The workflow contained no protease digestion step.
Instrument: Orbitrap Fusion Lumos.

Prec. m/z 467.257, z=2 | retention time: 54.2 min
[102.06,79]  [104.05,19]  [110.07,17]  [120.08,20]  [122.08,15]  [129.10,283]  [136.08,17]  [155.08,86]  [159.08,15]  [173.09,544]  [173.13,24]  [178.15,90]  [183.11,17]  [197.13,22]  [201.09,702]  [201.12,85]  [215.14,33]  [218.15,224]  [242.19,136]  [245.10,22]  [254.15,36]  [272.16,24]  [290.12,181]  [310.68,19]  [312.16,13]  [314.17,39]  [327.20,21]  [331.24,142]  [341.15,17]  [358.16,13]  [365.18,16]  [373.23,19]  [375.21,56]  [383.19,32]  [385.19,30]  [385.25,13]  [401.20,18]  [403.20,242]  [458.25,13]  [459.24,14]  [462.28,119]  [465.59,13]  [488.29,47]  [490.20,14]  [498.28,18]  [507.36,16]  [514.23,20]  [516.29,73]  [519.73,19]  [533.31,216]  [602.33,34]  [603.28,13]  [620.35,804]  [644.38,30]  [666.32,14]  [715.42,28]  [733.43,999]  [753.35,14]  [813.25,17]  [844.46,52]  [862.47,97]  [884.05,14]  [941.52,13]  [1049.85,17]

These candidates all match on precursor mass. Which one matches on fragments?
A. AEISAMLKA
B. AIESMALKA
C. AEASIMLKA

Answer: A

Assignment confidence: confident, 99%
Annotated peaks: 218.15 y2; 331.24 y3; 462.28 y4; 533.31 y5; 620.35 y6; 310.68 y6++; 733.43 y7; 862.47 y8; 201.09 b2; 314.17 b3; 401.20 b4; 603.28 b6; 844.46 b8; 201.12 y2-NH3; 516.29 y5-NH3; 602.33 y6-H2O; 715.42 y7-H2O; 383.19 b4-H2O; 173.09 a2; 458.25 parent-H2O++; 159.08 SA internal; 242.19 LK internal; 254.15 ISA-H2O internal; 272.16 ISA internal; 290.12 SAM internal; 373.23 MLK internal; 403.20 ISAM internal; 102.06 Imm-E; 104.05 Imm-M